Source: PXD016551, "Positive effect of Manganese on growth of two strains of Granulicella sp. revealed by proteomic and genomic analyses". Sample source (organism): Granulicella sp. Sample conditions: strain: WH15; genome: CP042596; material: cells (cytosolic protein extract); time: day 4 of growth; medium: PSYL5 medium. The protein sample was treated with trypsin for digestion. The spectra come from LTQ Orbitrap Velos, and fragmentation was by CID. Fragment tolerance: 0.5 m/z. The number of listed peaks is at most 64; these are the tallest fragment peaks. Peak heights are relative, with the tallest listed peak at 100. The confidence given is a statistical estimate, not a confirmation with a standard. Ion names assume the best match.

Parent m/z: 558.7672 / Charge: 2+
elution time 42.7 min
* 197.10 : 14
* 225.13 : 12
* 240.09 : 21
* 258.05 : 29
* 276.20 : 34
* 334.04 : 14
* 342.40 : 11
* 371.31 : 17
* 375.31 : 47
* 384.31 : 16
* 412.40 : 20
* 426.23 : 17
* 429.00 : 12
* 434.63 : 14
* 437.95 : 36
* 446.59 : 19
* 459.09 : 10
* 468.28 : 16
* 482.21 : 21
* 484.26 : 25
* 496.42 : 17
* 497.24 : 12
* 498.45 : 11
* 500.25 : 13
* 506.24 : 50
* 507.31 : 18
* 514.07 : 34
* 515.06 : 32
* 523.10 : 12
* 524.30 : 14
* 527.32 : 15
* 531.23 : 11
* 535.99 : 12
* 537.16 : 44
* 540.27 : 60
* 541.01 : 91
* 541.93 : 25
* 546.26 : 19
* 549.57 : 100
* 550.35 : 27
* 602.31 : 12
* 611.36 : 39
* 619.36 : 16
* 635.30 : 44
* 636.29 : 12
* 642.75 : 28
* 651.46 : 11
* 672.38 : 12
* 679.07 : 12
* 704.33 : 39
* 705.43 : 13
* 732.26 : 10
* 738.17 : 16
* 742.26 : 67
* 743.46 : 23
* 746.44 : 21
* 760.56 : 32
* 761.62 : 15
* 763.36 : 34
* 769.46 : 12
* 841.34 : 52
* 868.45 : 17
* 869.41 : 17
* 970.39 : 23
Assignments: 276.20 -> y2 | 375.31 -> y3 | 506.24 -> y4 | 635.30 -> y5 | 763.36 -> y6 | 225.13 -> b2 | 482.21 -> b4 | 611.36 -> b5 | 742.26 -> b6 | 841.34 -> b7 | 970.39 -> b8 | 197.10 -> a2 | 549.57 -> precursor-H2O 2+ | 507.31 -> y4 13C | 636.29 -> y5 13C | 743.46 -> b6 13C
Top candidate: [Gln->pyro-Glu]-QIEQEMVEK
Posterior probability: 99%
PTMs: cyclisation to pyroglutamate on the N-terminus | Formula: C47H77N11O18S | Calculated mass: 1115.5169 Da | Explained intensity: 37% | Bonds covered: 7 of 8 | Protein: DNA-directed RNA polymerase subunit beta (rpoB, A0A4Q0T5U3) | Residues: 1061-1069 | Precursor neutral mass: 1115.520 Da | Order taken from the database: Q1-I2